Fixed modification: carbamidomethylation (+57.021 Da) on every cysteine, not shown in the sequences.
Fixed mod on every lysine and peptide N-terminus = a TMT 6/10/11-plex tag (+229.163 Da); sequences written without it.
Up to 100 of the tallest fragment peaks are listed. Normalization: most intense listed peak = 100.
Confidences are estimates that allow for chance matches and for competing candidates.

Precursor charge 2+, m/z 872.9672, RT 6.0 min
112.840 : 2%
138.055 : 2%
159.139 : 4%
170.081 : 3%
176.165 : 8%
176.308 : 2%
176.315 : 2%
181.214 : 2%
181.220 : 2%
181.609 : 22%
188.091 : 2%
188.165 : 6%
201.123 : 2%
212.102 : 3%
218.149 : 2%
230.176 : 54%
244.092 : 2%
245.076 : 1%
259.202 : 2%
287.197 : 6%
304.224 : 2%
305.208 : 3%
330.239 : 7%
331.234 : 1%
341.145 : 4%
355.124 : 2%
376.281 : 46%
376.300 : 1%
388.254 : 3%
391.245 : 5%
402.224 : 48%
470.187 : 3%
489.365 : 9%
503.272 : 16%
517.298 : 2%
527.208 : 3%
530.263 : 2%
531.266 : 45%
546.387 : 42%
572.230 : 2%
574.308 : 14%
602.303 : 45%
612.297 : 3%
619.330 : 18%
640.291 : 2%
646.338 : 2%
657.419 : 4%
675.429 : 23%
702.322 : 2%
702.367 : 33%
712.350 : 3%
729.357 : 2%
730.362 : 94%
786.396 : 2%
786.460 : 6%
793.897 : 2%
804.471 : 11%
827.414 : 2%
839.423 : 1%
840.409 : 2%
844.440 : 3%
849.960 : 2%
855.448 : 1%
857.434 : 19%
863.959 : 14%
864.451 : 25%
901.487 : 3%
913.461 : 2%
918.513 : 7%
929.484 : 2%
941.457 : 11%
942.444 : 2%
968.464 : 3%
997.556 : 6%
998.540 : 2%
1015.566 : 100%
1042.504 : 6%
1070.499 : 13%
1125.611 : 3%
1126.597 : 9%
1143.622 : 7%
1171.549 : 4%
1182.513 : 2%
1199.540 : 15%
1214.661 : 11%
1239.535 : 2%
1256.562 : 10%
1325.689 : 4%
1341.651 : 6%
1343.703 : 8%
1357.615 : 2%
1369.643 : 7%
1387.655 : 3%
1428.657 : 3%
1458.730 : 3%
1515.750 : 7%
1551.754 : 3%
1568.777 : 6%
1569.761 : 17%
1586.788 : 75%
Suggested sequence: GDEAQPNEEGLK (very strong)
Molecular formula: C68[13C]8H123N17[15N]2O27
Error: +8.8 ppm
Explained intensity: 69%
Cleavages seen: 11 of 11
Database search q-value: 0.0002
Protein: 6-phospho-beta-glucosidase BglA (bglA, Q46829)
Location: 101-112
Neutral mass: 1743.920 Da
Order taken from the database: none
Explained peaks:
* 212.102 = int. PN
* 244.092 = int. NE
* 245.076 = int. DE
* 287.197 = b1
* 341.145 = int. PNE
* 376.281 = y1
* 402.224 = b2
* 470.187 = int. PNEE
* 489.365 = y2
* 503.272 = a3
* 527.208 = int. PNEEG
* 531.266 = b3
* 546.387 = y3
* 574.308 = a4
* 602.303 = b4
* 657.419 = y4-H2O
* 675.429 = y4
* 702.367 = a5
* 712.350 = b5-H2O
* 730.362 = b5
* 786.460 = y5-H2O
* 804.471 = y5
* 827.414 = b6
* 863.959 = parent-H2O 2+
* 864.451 = parent-NH3 2+
* 901.487 = y6-NH3
* 913.461 = a7
* 918.513 = y6
* 941.457 = b7
* 997.556 = y7-H2O
* 998.540 = y7-NH3
* 1015.566 = y7
* 1042.504 = a8
* 1070.499 = b8
* 1125.611 = y8-H2O
* 1126.597 = y8-NH3
* 1143.622 = y8
* 1171.549 = a9
* 1182.513 = b9-NH3
* 1199.540 = b9
* 1214.661 = y9
* 1239.535 = b10-NH3
* 1256.562 = b10
* 1325.689 = y10-H2O
* 1341.651 = a11
* 1343.703 = y10
* 1369.643 = b11
* 1458.730 = y11

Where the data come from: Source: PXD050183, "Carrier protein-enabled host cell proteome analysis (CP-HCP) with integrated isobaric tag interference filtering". Taxon: Escherichia coli. The sample: strain: DH5-alpha; material: cell lysate digest; medium: LB broth. Protease: trypsin. Mass spectrometer Orbitrap Fusion, fragmentation HCD.